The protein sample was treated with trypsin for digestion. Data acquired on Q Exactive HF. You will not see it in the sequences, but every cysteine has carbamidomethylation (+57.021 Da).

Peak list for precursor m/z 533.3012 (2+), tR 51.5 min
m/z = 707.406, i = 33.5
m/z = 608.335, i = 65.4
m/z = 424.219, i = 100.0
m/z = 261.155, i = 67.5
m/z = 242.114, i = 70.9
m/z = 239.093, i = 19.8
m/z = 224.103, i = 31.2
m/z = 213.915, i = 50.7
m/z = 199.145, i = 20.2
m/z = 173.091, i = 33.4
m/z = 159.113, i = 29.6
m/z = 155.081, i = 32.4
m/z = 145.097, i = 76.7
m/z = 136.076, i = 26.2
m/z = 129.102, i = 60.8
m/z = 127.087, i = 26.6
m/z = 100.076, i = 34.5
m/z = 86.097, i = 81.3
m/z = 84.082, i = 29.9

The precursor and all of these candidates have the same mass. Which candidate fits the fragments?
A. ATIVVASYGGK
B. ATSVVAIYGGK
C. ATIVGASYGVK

ATSVVAIYGGK (B).

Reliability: 0.99
What each peak is: 261.155 [y3], 424.219 [y4], 608.335 [y6], 707.406 [y7], 173.091 [b2], 129.102 [y1-H2O], 155.081 [b2-H2O], 242.114 [b3-H2O], 145.097 [a2], 199.145 [internal VV], 84.082 [immonium K-NH3], 86.097 [immonium L/I], 136.076 [immonium Y]